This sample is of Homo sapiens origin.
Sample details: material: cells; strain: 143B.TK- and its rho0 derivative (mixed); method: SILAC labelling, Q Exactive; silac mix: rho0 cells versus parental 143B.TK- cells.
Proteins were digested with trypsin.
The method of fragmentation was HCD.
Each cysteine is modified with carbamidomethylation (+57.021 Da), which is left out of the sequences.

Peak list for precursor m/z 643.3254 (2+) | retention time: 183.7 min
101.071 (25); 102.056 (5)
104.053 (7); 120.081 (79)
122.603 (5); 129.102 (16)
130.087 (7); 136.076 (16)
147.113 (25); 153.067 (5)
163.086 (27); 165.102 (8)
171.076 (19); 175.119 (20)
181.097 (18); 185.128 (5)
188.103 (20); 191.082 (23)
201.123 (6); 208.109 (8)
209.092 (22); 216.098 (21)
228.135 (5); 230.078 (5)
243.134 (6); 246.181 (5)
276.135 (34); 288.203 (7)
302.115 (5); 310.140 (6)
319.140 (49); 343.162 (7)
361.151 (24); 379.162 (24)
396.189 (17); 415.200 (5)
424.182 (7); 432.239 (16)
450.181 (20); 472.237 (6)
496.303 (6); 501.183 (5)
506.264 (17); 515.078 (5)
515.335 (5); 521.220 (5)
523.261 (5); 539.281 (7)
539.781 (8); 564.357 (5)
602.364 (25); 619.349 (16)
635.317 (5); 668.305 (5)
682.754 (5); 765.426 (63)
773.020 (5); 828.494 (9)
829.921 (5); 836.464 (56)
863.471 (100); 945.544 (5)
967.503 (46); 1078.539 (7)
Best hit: [Carbamyl]-FQMAYSNLLR
How sure: very strong
Alternative assignments: n/a
Calculated mass: 1284.6285 Da; Bond coverage: 8 of 9; Taxon: Homo sapiens; Precursor neutral mass: 1284.636 Da
Peak assignments:
101.071	imm Q
104.053	imm M
120.081	imm F
136.076	imm Y
163.086	a1+
175.119	y1+
191.082	b1+
228.135	int NL
288.203	y2+
302.115	b2-NH3+
319.140	b2+
450.181	b3+
515.335	y4+
521.220	b4+
539.281	y9-H2O++
539.781	y9-H2O++ iso1
602.364	y5+
765.426	y6+
836.464	y7+
967.503	y8+
1078.539	y9-NH3+